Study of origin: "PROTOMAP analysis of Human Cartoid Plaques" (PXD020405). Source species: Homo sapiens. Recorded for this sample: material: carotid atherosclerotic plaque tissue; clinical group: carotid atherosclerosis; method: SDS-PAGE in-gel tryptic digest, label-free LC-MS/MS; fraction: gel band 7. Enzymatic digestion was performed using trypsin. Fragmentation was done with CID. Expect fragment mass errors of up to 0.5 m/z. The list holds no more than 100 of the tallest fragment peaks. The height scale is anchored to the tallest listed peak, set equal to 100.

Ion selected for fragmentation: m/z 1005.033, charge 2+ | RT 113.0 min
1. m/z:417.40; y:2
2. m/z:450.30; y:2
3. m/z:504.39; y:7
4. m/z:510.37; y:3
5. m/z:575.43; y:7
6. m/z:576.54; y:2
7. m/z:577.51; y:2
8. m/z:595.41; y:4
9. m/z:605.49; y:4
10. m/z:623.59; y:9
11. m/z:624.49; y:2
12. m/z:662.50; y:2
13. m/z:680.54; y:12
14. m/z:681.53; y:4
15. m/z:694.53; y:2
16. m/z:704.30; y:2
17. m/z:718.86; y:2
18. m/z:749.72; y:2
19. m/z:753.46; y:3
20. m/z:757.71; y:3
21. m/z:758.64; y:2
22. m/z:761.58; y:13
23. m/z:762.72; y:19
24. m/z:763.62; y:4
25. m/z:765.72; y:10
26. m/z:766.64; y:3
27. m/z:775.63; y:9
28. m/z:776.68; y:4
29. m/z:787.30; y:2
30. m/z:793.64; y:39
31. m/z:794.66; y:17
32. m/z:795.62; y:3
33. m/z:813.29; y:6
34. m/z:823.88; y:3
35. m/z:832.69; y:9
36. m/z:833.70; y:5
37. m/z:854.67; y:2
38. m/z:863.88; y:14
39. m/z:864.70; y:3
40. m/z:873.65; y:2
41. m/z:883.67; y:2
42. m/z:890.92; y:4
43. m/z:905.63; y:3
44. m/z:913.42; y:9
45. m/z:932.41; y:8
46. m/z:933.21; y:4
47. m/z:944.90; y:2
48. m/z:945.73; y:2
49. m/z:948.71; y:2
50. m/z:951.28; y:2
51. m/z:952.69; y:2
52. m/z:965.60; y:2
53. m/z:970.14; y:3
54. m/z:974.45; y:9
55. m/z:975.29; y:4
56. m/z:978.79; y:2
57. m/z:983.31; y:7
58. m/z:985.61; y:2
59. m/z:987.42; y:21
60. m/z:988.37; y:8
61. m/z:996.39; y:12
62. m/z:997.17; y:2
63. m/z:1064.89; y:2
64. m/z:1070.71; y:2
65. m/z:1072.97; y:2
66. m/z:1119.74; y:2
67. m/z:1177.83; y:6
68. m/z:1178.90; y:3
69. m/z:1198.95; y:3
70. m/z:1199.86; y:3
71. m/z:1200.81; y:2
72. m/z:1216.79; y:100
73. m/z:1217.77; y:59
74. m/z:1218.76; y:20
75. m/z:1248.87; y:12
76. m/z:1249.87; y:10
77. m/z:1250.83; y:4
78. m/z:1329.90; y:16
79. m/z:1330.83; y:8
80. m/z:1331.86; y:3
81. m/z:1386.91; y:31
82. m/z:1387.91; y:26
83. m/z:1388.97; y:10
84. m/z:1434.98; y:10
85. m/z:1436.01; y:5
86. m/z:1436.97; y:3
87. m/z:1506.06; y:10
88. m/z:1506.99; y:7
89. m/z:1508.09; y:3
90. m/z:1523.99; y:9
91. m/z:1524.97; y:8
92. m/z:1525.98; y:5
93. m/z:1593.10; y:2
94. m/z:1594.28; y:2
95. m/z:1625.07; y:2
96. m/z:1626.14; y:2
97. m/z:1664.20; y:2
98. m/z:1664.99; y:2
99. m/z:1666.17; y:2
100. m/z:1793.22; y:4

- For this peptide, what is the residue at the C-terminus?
  K, lysine.

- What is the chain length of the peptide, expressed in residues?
  19 residues long.

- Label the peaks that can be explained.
  417.40,y4
504.39,y5
575.43,y6
761.58,y7
832.69,y8
945.73,y9
1216.79,y11
1329.90,y12
1386.91,y13
1523.99,y14
762.72,y14++
1625.07,y15
813.29,y15++
863.88,y16++
913.42,y17++
623.59,b6
680.54,b7
793.64,b8
1177.83,b11
1248.87,b12
1434.98,b13
1506.06,b14
1593.10,b15
932.41,b18++
1199.86,y11-NH3
605.49,b6-H2O
662.50,b7-H2O
775.63,b8-H2O
765.72,a8
996.39,precursor-H2O++
576.54,y6 isotope
624.49,b6 isotope
681.53,b7 isotope
776.68,b8-H2O isotope
794.66,b8 isotope
833.70,y8 isotope
1178.90,b11 isotope
1200.81,y11-NH3 isotope
1217.77,y11 isotope
1249.87,b12 isotope
1330.83,y12 isotope
1387.91,y13 isotope
1436.01,b13 isotope
1524.97,y14 isotope
1594.28,b15 isotope
1626.14,y15 isotope

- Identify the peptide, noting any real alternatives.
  {"LAVTTHGLPC(pam)LAWASAQAK": "90%"}

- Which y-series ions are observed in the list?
  y4, y5, y6, y7, y8, y9, y11, y12, y13, y14, y15, y16 and y17.

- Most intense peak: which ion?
  For m/z 1216.79, the assignment is y11: the last 11 residues (PCLAWASAQAK), charge 1+.

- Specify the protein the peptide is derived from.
  Prothrombin (F2, P00734), residues 225 to 243.

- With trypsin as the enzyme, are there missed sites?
  None present.